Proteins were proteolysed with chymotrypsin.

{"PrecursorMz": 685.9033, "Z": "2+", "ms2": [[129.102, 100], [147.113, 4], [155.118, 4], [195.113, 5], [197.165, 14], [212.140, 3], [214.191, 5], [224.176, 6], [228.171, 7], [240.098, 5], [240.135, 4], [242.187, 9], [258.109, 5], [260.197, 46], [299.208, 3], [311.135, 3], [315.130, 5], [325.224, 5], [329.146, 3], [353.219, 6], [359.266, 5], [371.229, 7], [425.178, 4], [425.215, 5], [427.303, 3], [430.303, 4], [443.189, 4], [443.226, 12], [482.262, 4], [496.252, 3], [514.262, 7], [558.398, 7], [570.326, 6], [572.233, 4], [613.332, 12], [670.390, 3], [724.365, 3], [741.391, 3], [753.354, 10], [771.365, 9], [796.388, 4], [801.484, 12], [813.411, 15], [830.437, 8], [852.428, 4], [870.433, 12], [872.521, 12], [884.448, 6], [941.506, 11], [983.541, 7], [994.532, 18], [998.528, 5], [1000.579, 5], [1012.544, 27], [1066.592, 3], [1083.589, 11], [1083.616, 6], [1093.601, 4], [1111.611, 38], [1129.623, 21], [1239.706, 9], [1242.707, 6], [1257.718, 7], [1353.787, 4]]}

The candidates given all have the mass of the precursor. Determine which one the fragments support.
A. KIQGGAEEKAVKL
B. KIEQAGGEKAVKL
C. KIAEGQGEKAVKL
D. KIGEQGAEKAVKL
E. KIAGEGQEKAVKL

B: KIEQAGGEKAVKL. How many b and y ions does each candidate match? 12 for A, 17 for B, 13 for C, 14 for D and 13 for E.

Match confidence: very high, 99%
Assignments: a2+ (214.191), b2-H2O+ (224.176), internal-VK (228.171), internal-EQ-H2O (240.098), b2+ (242.187), internal-EQ (258.109), y2+ (260.197), internal-KAV (299.208), internal-EQA-H2O (311.135), internal-AGGE (315.130), internal-EQA (329.146), b3-H2O+ (353.219), y3+ (359.266), b3+ (371.229), internal-KAVK (427.303), y4+ (430.303), b4-NH3+ (482.262), y5+ (558.398), b5+ (570.326), b8-NH3+ (796.388), y8+ (801.484), b8+ (813.411), y9+ (872.521), b9+ (941.506), b10-H2O+ (994.532), y10+ (1000.579), b10+ (1012.544), a11+ (1083.616), b11-H2O+ (1093.601), b11+ (1111.611), y11+ (1129.623), b12+ (1239.706), y12+ (1242.707)